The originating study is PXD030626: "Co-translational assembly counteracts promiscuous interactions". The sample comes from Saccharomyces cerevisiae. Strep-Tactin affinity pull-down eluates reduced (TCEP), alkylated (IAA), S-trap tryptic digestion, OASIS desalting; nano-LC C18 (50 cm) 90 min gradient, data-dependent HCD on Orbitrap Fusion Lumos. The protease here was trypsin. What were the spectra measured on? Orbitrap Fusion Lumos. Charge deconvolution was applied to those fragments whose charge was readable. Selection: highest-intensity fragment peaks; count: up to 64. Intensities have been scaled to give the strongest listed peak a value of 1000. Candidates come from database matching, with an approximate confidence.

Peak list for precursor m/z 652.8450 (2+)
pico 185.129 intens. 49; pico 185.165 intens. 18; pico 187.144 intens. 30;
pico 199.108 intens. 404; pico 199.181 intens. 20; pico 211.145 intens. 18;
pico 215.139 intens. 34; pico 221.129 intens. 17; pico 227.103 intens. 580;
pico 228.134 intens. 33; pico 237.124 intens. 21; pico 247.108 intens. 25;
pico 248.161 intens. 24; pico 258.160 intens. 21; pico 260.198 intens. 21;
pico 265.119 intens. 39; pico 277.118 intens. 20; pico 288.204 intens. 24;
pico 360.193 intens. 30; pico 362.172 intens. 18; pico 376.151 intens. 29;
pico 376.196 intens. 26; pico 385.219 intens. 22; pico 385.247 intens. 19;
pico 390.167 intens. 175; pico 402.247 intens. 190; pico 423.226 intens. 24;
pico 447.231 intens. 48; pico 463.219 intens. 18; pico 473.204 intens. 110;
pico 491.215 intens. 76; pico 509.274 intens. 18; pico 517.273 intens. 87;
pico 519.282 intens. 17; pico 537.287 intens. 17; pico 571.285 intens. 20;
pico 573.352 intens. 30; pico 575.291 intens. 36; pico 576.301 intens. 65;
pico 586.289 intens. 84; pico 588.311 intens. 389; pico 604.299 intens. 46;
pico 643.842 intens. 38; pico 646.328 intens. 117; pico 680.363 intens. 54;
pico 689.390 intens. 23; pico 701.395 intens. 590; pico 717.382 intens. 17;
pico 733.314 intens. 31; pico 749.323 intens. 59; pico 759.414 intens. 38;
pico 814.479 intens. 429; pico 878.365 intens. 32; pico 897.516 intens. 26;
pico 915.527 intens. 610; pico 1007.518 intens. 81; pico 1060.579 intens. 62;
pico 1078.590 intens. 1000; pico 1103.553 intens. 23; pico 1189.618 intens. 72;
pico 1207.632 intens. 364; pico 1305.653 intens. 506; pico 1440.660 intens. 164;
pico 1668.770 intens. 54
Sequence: PEYTLLADNIR (prob. 99%)
Modifications: none
Elemental formula: C58H93N15O19
Precursor mass error: -1.4 ppm
Share of listed intensity explained: 78%
Backbone bonds with an ion: 9 of 10
Organism: Saccharomyces cerevisiae
Fragment assignments: 185.129: internal LA, 187.144: internal TL-CO, 199.108: a(2), 215.139: internal TL, 227.103: b(2), 228.134: internal NI, 237.124: internal YT-CO, 247.108: internal YT-H2O, 265.119: internal YT, 288.204: y(2), 362.172: a(3), 385.219: y(3)-NH3, 390.167: b(3), 402.247: y(3), 463.219: a(4), 473.204: b(4)-H2O, 491.215: b(4), 517.273: y(4), 571.285: y(5)-NH3, 576.301: a(5), 586.289: b(5)-H2O, 588.311: y(5), 604.299: b(5), 643.842: precursor-H2O 2+, 689.390: a(6), 701.395: y(6), 717.382: b(6), 814.479: y(7), 897.516: y(8)-H2O, 915.527: y(8), 1060.579: y(9)-H2O, 1078.590: y(9), 1189.618: y(10)-H2O, 1207.632: y(10)